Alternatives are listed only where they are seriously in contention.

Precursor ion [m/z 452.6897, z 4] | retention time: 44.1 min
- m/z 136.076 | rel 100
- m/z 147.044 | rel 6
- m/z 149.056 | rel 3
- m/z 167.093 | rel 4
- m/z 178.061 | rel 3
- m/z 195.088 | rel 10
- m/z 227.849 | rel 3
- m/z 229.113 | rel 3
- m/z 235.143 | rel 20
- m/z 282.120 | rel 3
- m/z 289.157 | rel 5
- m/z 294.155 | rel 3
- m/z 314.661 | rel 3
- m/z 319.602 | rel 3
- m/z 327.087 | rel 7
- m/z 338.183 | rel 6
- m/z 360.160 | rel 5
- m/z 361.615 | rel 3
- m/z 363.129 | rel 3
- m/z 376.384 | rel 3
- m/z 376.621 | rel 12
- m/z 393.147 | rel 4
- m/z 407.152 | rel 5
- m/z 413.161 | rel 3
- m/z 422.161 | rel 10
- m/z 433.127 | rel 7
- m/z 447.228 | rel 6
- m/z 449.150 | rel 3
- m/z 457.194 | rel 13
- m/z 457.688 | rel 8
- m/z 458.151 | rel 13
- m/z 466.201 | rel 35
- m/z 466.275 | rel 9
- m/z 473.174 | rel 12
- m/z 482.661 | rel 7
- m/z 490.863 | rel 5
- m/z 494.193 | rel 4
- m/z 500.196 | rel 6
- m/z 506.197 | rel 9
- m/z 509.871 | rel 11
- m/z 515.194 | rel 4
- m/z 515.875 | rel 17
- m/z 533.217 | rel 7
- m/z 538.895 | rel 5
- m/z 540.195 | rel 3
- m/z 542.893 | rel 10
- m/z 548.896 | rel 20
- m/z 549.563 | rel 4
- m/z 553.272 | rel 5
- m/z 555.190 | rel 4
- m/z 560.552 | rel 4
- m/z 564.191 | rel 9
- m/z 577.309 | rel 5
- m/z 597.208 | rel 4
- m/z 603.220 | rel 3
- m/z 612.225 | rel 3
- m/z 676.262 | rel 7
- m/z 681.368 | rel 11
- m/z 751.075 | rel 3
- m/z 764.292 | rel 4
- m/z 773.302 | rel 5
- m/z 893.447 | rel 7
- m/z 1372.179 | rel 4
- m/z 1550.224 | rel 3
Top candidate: YVGHSMSDPDSQYRK + a calcium ion in place of two protons (+37.947 Da) (site open) (90%)
Annotation: {"immonium Y": 136.076, "GH-28 internal": 167.093, "GH internal": 195.088, "b4^2": 229.113, "a2": 235.143, "GHS internal": 282.120, "y4-17^2": 289.157, "VGH internal": 294.155, "GHSM internal": 413.161, "y7^2": 447.228, "b8-18^2": 449.150, "b8^2": 458.151, "y3": 466.275, "y8-17^2": 515.194, "y13^3": 515.875, "y14^3": 548.896, "b10-18^2": 555.190, "b10^2": 564.191, "y4-17": 577.309, "y11^2": 676.262, "y5": 681.368, "y13-18^2": 764.292, "y13^2": 773.302, "y7": 893.447}

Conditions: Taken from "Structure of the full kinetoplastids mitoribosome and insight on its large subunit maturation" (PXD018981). Organisms in this study: Leishmania tarentolae and Trypanosoma cruzi cruzi. The protein sample was treated with trypsin for digestion. Spectrometer: Q Exactive.